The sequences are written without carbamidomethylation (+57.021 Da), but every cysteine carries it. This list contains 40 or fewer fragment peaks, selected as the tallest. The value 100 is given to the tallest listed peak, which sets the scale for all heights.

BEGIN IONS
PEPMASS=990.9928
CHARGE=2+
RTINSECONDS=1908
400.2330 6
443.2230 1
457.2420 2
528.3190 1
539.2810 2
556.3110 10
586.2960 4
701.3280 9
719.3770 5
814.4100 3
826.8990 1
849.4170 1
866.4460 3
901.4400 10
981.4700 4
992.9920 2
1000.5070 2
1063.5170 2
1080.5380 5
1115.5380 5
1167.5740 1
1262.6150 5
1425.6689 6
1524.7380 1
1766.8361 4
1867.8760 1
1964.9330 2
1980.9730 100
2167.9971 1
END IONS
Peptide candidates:
- ITNQVYFDVSIDGEPAGR (prob. 0.99)
Elemental formula: C87H133N23O30
Monoisotopic mass: 1979.9589 Da
Share of listed intensity explained: 98%
Protein's organism: Phytophthora nicotianae
Observed mass: 1979.971 Da
Residues the ladder does not order: G13-E14, P15-R18
Ion assignments: 400.2330 = y4 | 443.2230 = TNQV internal | 457.2420 = b4 | 528.3190 = a5 | 539.2810 = b5-NH3 | 556.3110 = b5 | 586.2960 = y6 | 701.3280 = y7 | 719.3770 = b6 | 814.4100 = y8 | 826.8990 = y15^2 | 849.4170 = b7-NH3 | 866.4460 = b7 | 901.4400 = y9 | 981.4700 = b8 | 1000.5070 = y10 | 1063.5170 = b9-NH3 | 1080.5380 = b9 | 1115.5380 = y11 | 1167.5740 = b10 | 1262.6150 = y12 | 1425.6689 = y13 | 1524.7380 = y14 | 1766.8361 = y16 | 1867.8760 = y17 | 1980.9730 = precursor

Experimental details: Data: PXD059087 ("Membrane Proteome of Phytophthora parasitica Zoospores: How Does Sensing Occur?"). Taxon: Phytophthora nicotianae. Sample details: material: zoospore flagella membrane fraction; time: zoospore stage; medium: V8 liquid medium, then 2% water agar for 7 days, zoospores released in water; extract: membrane-enriched (Mem-PER), SDS-PAGE gel band in-gel tryptic digest. Digested with trypsin. The mass spectrometer was timsTOF Pro.